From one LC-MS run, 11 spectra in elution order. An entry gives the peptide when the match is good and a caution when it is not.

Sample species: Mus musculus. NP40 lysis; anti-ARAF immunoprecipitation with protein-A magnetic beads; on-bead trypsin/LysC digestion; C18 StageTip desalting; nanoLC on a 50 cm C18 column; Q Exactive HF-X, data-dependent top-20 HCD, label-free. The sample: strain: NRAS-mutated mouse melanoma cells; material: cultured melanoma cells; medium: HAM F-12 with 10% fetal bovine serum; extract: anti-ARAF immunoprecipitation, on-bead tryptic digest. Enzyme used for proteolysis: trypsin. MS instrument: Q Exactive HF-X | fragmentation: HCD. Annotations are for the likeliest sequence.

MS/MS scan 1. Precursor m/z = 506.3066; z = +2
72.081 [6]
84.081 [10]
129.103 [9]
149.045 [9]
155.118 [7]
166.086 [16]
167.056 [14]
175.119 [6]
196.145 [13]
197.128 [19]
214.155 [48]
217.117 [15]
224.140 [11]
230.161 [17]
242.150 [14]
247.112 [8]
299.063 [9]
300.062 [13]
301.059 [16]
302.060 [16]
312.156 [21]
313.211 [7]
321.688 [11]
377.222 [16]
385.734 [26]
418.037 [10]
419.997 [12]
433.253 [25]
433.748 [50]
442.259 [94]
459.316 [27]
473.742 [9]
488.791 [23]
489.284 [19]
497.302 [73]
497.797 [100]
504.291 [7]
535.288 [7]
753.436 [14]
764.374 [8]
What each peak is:
- parent-NH3++, 497.797
- parent-H2O++, 497.302
- a2+, 214.155
- y3+, 459.316
- y6++, 385.734
- b7++, 433.253
- internal PVD, 312.156
- internal PV, 197.128
- y6-NH3++, 377.222
- y6-NH3+, 753.436
- b2+, 242.150
- b2-H2O+, 224.140
- immonium K-NH3, 84.081
- y1-H2O+, 129.103
- internal RR, 313.211
- b5-H2O+, 535.288
- immonium V, 72.081
Call: QLPVDRRK (0.90)
Modifications: none | Precursor mass error: +0.1 ppm | Measured neutral mass: 1010.599 Da

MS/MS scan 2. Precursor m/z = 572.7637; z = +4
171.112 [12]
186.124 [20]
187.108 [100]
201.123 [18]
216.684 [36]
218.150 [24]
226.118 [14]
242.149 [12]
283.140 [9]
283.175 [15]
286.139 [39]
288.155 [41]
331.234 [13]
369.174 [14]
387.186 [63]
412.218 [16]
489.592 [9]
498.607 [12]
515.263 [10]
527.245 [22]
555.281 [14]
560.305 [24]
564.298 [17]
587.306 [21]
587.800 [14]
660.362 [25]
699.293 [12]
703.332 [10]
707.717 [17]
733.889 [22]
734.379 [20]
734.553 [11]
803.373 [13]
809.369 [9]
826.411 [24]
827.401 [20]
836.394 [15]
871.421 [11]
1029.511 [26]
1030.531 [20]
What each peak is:
- y9+, 871.421
- y7+, 703.332
Call: GQAFHATMPASSGSSPASSSSAHK (0.60) / none of these (0.40)
Measured neutral mass: 2287.026 Da

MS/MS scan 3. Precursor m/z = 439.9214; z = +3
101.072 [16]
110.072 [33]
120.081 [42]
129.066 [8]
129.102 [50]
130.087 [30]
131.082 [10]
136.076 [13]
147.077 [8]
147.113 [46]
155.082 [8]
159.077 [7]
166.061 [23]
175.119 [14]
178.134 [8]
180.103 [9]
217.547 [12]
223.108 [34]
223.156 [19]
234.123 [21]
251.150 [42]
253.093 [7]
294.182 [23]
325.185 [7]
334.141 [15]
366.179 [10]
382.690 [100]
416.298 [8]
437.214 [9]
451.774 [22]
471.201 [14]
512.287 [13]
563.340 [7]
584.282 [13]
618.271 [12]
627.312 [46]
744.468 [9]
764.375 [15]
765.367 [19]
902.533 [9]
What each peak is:
- y8++, 451.774
- immonium Q, 101.072
- y1+, 175.119
- y8+, 902.533
- y6+, 744.468
- a2+, 147.077
- y3+, 416.298
- y10-H2O++, 563.340
Call: SSQIGTSQLLKR (0.90)
Modifications: none | Precursor mass error: +0.9 ppm | Measured neutral mass: 1316.742 Da
Probably co-isolated: LHDAFFK (2+), giving y1+ 147.113, b2+ 251.150, y2+ 294.182, b3+ 366.179, b4+ 437.214, y4+ 512.287, b5+ 584.282, y5+ 627.312, y6+ 764.375

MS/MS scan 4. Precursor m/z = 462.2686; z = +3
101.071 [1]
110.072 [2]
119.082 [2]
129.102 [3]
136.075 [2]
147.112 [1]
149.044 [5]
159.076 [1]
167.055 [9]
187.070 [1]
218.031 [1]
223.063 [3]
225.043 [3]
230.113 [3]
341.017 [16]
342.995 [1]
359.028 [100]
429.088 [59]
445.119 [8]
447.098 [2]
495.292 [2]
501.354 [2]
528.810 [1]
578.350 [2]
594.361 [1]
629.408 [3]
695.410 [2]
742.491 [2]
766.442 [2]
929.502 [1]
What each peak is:
- y1-H2O+, 129.102
- y5+, 629.408
- b2+, 230.113
- y4+, 501.354
- y6+, 742.491
- y10++, 578.350
- y1+, 147.112
- y9++, 528.810
- immonium Q, 101.071
Call: TQVDAQLQVVRK (0.90)
Modifications: none | Precursor mass error: +0.4 ppm | Measured neutral mass: 1383.784 Da

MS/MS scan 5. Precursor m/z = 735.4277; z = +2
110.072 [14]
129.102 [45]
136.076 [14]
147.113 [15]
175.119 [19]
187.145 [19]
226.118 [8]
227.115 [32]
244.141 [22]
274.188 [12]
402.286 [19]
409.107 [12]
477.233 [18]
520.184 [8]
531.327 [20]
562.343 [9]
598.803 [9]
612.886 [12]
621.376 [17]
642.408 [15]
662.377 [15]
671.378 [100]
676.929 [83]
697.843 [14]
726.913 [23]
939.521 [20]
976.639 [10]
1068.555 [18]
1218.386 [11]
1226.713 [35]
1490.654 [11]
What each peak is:
- y1-H2O+, 129.102
- y11+, 1226.713
- b2-NH3+, 227.115
- parent-NH3++, 726.913
- b2+, 244.141
- b9+, 939.521
- y4+, 531.327
- y3+, 402.286
- b10+, 1068.555
- y1+, 147.113
- b12++, 662.377
Call: SRPVASILDEVRK (0.90)
Modifications: none | Precursor mass error: +3.2 ppm | Measured neutral mass: 1468.841 Da

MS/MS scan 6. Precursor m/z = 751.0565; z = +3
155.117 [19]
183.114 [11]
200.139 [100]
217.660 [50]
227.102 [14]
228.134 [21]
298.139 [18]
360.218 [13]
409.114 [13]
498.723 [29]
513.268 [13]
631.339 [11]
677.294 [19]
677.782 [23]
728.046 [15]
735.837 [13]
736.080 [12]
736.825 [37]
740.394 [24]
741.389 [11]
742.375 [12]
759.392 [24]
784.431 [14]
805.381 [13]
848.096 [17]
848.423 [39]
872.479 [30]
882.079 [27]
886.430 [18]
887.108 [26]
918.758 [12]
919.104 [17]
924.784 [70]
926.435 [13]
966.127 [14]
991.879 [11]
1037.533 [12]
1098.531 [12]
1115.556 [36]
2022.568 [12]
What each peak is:
- a2+, 200.139
- y9+, 1115.556
- y7+, 872.479
- b7+, 740.394
- y6+, 759.392
- b2+, 228.134
- internal PAE, 298.139
- b10+, 1037.533
- y9-NH3+, 1098.531
- y6-NH3+, 742.375
- y6-H2O+, 741.389
- y5+, 631.339
Call: VQKSPAEPEAVNEIQQNELK (0.90)
Modifications: none | Precursor mass error: -0.7 ppm | Measured neutral mass: 2250.148 Da

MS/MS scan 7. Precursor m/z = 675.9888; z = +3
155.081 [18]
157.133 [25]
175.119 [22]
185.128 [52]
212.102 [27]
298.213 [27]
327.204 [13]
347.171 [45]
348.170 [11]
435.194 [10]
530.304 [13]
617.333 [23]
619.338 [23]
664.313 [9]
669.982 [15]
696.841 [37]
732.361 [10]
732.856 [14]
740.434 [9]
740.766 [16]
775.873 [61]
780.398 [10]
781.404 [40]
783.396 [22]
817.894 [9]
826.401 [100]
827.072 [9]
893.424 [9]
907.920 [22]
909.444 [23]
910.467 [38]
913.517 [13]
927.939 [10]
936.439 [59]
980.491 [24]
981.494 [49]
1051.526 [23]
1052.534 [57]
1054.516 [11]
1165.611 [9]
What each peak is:
- y14++, 826.401
- y13++, 775.873
- y16++, 936.439
- y11++, 696.841
- b3+, 212.102
- y15++, 907.920
- y1+, 175.119
- b2+, 155.081
- parent-H2O+++, 669.982
- y12++ 13C, 732.856
- y16-NH3++, 927.939
- y12++, 732.361
- y14-NH3++, 817.894
Call: GPGYTSAPTEEERESFLR (0.90)
Modifications: none | Precursor mass error: +0.3 ppm | Measured neutral mass: 2024.945 Da

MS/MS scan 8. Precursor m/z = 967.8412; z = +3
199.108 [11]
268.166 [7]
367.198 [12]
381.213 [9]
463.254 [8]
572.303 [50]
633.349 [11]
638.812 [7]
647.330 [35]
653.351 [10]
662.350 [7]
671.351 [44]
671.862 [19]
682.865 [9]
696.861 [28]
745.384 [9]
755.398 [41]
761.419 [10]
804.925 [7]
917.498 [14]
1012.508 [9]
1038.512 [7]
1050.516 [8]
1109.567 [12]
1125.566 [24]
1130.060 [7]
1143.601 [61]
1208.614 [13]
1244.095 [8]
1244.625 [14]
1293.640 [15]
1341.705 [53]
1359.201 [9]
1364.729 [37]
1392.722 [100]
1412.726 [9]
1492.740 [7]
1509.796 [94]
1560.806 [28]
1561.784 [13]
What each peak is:
- b14+, 1392.722
- y15+, 1509.796
- y11+, 1143.601
- y13+, 1341.705
- y11++, 572.303
- y13++, 671.351
- y15++, 755.398
- a14+, 1364.729
- b13++, 647.330
- b16+, 1560.806
- b14++, 696.861
- b11+, 1125.566
- b13+, 1293.640
- y9+, 917.498
- y12+, 1244.625
- y24-H2O++, 1208.614
- internal PAPT, 367.198
- internal PT, 199.108
- y6+, 633.349
- y7+, 761.419
- y27++, 1359.201
- y14+, 1412.726
- b21-H2O++, 1012.508
- b15++, 745.384
- b4+, 381.213
- y4+, 463.254
- y15-NH3+, 1492.740
- y16++, 804.925
- internal PAV, 268.166
- y13-H2O++, 662.350
- b13-NH3++, 638.812
Call: SPPVSVNRNSSPAVPAPTPEGVQAVNTTK (0.90)
Modifications: none | Precursor mass error: +0.9 ppm | Measured neutral mass: 2900.502 Da

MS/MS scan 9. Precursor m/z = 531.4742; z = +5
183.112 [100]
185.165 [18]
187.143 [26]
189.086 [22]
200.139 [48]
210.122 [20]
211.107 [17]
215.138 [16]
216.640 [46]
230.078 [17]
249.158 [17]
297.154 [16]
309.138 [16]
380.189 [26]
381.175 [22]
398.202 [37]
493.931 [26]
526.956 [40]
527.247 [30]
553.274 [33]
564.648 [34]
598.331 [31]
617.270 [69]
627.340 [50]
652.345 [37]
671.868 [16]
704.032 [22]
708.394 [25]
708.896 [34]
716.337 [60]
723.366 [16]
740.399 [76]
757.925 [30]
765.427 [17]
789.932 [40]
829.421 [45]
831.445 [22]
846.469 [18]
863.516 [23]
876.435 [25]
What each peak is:
- y12++, 740.399
- y5+, 617.270
- y6+, 716.337
- y16+++, 627.340
- a2+, 200.139
- y7+, 829.421
- y13++, 789.932
- y13+++, 526.956
- b4-H2O+, 398.202
- y14+++, 564.648
- y12-CH4SO++ 13C, 708.896
- y5-CH4SO+, 553.274
- y15+++, 598.331
- b5-H2O+, 527.247
- internal TL-CO, 187.143
- y12+++, 493.931
- y12-CH4SO++, 708.394
- internal ST, 189.086
- b2-H2O+, 210.122
- y14++, 846.469
- b2-NH3+, 211.107
- y7-CH4SO+, 765.427
- internal ND, 230.078
- internal TL, 215.138
- b3-H2O+, 297.154
- y5++, 309.138
- y11++, 671.868
Call: QVSTENDSTLVHRFPLLVGHM(+15.99)EK (0.90)
Modifications: oxidation on M21 | Precursor mass error: +0.6 ppm | Measured neutral mass: 2652.335 Da

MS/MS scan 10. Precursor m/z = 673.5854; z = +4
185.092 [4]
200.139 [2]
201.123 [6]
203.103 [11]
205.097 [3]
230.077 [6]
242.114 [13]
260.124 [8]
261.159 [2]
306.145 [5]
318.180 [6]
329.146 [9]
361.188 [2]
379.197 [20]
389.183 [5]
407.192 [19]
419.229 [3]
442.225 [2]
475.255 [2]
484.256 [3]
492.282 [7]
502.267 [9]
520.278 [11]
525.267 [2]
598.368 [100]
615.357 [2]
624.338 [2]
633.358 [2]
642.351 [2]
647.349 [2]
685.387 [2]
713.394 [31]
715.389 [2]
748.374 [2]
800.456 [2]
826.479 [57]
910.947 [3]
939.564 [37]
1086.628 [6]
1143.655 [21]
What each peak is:
- b3+, 329.146
- b2+, 230.077
- y16++, 910.947
- b6-H2O+, 624.338
- b6+, 642.351
- b4+, 442.225
- b5-H2O+, 525.267
Call: NDVITVQTPAFAESVTEGDVRWEK (0.60) / none of these (0.40)
Measured neutral mass: 2690.312 Da

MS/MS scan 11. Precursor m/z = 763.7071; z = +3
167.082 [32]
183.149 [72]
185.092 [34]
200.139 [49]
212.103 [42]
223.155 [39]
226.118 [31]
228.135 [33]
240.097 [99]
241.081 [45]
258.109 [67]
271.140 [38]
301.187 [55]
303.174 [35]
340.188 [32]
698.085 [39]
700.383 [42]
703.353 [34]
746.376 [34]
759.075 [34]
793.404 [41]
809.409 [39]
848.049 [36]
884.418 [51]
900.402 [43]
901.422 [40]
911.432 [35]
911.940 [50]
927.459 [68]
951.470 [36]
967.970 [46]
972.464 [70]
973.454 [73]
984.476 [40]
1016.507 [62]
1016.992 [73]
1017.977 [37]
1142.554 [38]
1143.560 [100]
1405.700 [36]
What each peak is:
- b2-H2O+, 240.097
- b2+, 258.109
- y19++, 1016.507
- b8+, 884.418
- y17++ 13C, 911.940
- y2-H2O+, 200.139
- y18++, 967.970
- b2-NH3+, 241.081
- y13+, 1405.700
- y17++, 911.432
- y13++, 703.353
- internal PLE, 340.188
Call: EQPLEMGVHSMVAAPLSM(+15.99)FAK (0.85) / EQPLEMGVHSM(+15.99)VAAPLSMFAK (0.05)
The site of the modification is ambiguous.
Modifications: oxidation on M18 | Precursor mass error: -0.4 ppm | Measured neutral mass: 2288.099 Da